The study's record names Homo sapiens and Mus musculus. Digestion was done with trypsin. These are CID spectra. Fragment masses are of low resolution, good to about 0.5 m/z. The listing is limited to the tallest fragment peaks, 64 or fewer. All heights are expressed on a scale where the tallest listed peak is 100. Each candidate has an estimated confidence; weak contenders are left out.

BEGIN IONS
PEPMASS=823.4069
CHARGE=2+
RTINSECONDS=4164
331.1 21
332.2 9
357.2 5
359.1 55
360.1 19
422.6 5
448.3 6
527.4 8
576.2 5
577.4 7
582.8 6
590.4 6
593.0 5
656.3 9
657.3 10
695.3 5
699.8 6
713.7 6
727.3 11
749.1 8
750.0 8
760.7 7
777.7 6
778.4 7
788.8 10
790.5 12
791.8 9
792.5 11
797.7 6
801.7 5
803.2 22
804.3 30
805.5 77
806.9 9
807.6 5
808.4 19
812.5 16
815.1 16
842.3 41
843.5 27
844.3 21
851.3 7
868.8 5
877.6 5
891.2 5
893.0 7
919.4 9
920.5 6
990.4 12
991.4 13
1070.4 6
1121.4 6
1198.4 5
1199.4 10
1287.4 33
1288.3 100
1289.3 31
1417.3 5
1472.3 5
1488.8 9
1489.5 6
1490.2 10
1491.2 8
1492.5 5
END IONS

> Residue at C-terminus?
R, arginine.

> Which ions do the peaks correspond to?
{"y3 +LC[+57.0215]R": 448.3, "y6 +INE": 804.3, "y7 +D": 919.4, "y8 +A": 990.4, "y11 +PAE": 1287.4, "b1 +[+229.1629]-E": 359.1, "b3 +PA": 527.4, "b4 +E": 656.3, "b5 +A": 727.3, "b6 +D": 842.3, "b9 +INE": 1198.4, "a1": 331.1, "parent-NH3++": 815.1, "b1 isotope": 360.1, "b6 isotope": 843.5, "y7 isotope": 920.5}

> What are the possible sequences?
[+229.1629]-EPAEADINELC[+57.0215]R (confident)

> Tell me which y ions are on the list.
y3, y6, y7, y8 and y11.

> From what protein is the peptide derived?
Biogenesis of lysosome-related organelles complex 1 subunit 2 (Bloc1s2, Q9CWG9, Mus musculus), residues 32 to 43.

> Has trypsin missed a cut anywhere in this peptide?
None were missed.

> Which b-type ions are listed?
b1, b3, b4, b5, b6 and b9.